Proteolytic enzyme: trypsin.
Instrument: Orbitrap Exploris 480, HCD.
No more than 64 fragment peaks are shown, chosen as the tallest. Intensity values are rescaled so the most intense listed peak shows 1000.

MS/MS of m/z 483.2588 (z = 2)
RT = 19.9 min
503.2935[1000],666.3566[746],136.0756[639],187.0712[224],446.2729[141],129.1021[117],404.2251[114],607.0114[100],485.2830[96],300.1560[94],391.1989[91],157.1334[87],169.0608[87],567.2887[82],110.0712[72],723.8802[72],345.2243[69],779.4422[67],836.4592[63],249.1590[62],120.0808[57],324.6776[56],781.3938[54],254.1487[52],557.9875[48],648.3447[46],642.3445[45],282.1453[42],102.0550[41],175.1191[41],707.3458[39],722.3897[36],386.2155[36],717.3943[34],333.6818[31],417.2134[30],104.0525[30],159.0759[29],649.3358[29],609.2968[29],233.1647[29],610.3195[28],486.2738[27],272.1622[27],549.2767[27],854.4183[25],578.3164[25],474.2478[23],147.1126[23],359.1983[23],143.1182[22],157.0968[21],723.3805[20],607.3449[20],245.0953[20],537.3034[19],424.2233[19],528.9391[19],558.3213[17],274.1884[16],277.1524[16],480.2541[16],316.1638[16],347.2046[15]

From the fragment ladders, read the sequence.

A neutral mass of 964.503 Da follows from the precursor at m/z 483.2588 with charge 2+.

In the y series, reading runs from the C-terminus and begins at water plus a proton (19.018):
y2 274.1884: +255.1706 = a gap (could be R + V, in either order)
y3 345.2243: +71.0359 = A
y4 446.2729: +101.0486 = T
y5 503.2935: +57.0206 = G
y6 666.3566: +163.0631 = Y
y7 779.4422: +113.0856 = L/I
y8 836.4592: +57.0170 = G
From the last y ion to the whole peptide (MH+): 129.05 = E

Starting from a proton (1.007), the b series reads from the N-terminus:
b ion 187.0712: +186.0639 = a gap (could be W, or A + D, or E + G, in either order)
b ion 300.1560: +113.0848 = L/I

So far the sequence reads EGLYGTA{255.1706}, with masses in place of the unread parts. Leu and Ile weigh the same, so both are written L.

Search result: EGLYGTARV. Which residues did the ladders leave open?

255.1706: RV, 255.170 by calculation
Calculated mass 964.498 Da; observed 964.503 Da.

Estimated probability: 99%
Peak annotations:
503.29: y5
666.36: y6
136.08: imm(Y)
187.07: b2
446.27: y4
485.28: y5-H2O
300.16: b3
391.20: GLYG internal
169.06: b2-H2O
345.22: y3
779.44: y7
836.46: y8
249.16: LY-CO internal
324.68: y6-H2O++
648.34: y6-H2O
282.15: b3-H2O
102.06: a1
386.22: GTAR internal
333.68: y6++
159.08: a2
649.34: y6-NH3
272.16: a3
474.25: parent-H2O++
274.19: y2
277.15: LY internal